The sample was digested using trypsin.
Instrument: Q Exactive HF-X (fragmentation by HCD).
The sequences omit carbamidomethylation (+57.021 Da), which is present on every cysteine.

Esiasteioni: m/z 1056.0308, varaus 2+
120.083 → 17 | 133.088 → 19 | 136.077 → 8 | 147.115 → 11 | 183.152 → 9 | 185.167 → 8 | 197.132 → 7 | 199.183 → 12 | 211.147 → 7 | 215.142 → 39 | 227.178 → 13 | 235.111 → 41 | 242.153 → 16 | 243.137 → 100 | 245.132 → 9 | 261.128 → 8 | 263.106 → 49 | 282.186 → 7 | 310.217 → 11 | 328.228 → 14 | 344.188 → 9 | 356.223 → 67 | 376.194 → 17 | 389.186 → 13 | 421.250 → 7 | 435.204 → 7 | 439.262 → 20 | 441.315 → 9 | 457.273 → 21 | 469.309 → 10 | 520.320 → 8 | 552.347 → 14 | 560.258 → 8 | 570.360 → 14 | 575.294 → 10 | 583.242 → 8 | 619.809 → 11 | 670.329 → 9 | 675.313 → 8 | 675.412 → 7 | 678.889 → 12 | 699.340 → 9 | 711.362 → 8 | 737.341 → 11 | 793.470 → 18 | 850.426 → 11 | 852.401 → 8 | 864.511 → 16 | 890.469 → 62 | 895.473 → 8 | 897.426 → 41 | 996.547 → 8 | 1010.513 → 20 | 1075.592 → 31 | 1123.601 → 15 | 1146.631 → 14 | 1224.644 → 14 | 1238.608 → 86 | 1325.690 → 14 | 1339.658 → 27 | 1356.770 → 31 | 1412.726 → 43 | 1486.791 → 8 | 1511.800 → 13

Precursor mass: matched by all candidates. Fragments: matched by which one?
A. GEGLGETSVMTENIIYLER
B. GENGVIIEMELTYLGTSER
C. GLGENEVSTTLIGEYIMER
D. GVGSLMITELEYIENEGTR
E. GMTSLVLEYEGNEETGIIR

The answer is C.

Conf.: near certain
Fragment ions: 136.077 is imm Y | 435.204 is y3 | 583.242 is b6-NH3 | 699.340 is b7 | 711.362 is y5 | 897.426 is y7 | 1010.513 is y8 | 1123.601 is y9 | 1224.644 is y10 | 1325.690 is y11 | 1412.726 is y12 | 1511.800 is y13